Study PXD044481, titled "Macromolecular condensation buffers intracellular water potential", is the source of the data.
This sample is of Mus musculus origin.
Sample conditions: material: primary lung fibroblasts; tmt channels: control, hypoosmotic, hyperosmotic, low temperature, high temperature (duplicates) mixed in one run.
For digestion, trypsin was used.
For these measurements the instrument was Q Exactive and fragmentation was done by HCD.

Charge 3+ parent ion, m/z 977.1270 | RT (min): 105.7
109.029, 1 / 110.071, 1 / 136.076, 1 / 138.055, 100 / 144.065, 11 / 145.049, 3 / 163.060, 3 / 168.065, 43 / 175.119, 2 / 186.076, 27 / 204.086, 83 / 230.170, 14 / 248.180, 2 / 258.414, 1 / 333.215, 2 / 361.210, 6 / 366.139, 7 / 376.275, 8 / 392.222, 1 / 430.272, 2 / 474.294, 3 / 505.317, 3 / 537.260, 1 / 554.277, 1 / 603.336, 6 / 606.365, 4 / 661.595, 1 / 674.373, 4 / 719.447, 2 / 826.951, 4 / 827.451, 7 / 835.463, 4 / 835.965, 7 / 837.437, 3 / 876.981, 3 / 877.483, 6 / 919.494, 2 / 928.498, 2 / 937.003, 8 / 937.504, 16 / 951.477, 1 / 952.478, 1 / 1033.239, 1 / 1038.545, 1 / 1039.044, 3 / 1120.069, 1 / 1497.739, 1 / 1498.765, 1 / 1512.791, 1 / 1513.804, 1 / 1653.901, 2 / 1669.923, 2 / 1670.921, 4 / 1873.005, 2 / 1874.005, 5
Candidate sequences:
- [+229.1629]-MLEAYN[+1257.4494]LTEK[+229.1629] selected as M+2 - probable
Mods: a TMT 6/10/11-plex tag on the N-terminus, an N-glycan of composition HexNAc3Hex4 on N6 and a TMT 6/10/11-plex tag on K10
Chemical formula: C117[13C]8H205N17[15N]2O57S
Calculated mass: 2926.3657 Da
Share of listed intensity explained: 88%
Bonds covered: 9 of 9
Precursor neutral mass: 2928.359 Da (M+2 peak)
Order taken from the database: none
Peak annotations: imm. Y 136.076; oxonium HexNAc fragment 138.055; oxonium HexNAc fragment 144.065; oxonium HexNAc-2H2O 168.065; oxonium HexNAc-H2O 186.076; oxonium HexNAc 204.086; cleaved tag 230.170; a(1) 333.215; b(1) 361.210; oxonium HexHexNAc 366.139; y(1) 376.275; b(2) 474.294; y(2) 505.317; b(3) 603.336; y(3) 606.365; b(4) 674.373; y(4) 719.447; Y0(2+) 835.463; Y0(2+) isotope 835.965; b(5) 837.437; Y1(2+) 937.003; Y1(2+) isotope 937.504; b(6) 951.477; b(6) isotope 952.478; Y2(2+) 1038.545; Y2(2+) isotope 1039.044; Y0 1669.923; Y0 isotope 1670.921; Y1 1873.005; Y1 isotope 1874.005